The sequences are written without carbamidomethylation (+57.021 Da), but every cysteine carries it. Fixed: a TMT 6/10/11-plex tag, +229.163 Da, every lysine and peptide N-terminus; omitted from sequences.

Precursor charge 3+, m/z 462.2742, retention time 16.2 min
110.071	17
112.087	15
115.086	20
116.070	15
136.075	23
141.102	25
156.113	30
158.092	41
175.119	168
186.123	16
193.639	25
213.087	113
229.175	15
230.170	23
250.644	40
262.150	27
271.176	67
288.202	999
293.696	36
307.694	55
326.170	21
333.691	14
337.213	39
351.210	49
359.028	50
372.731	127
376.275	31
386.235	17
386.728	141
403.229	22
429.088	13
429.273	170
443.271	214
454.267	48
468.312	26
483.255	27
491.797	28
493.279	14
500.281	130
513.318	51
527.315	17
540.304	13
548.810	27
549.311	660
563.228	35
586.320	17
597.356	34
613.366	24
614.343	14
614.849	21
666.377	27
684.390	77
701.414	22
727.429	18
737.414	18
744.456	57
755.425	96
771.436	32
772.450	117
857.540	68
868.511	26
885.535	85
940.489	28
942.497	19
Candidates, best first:
* RVESALPDLR - 99%
PTMs: only the fixed ones | Formula: C57[13C]4H106N17[15N]O18 | Error: -2.1 ppm | Matched intensity: 77% | Source protein: fumarate hydratase (CTHT_0012530, G0S168) | Taxon: Chaetomium thermophilum | Residues whose order the peaks leave open: V2-E3
Marked peaks: 288.20 y2 | 549.31 b8++ | 443.27 b6++ | 175.12 y1 | 386.73 b5++ | 500.28 y4 | 772.45 b5 | 213.09 int PD | 755.43 b5-NH3 | 885.54 b6 | 684.39 b4-NH3 | 857.54 a6 | 271.18 y2-NH3 | 744.46 a5 | 307.69 b3++ | 351.21 b4++ | 158.09 y1-NH3 | 250.64 y4++ | 597.36 b3-NH3 | 771.44 y7 | 491.80 b7++ | 483.26 y4-NH3 | 468.31 b2-NH3 | 868.51 b6-NH3 | 193.64 b1++ | 613.37 y5 | 230.17 intact tag | 701.41 b4 | 403.23 y3 | 326.17 int LPD | 112.09 imm(R-NH3) | 540.30 b8-H2O++

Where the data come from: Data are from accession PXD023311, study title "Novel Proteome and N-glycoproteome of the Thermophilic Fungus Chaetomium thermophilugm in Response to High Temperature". The biological material was derived from Thermochaetoides thermophila. Recorded for this sample: strain: CGMCC 3.17990; material: mycelium; medium: CCM medium; time: 3 days growth; temperature: 30, 50 and 55 °C mixed in one TMT set; fraction: 7. Proteins were subjected to digestion with trypsin. The spectra come from Q Exactive Plus, and fragmentation was by HCD.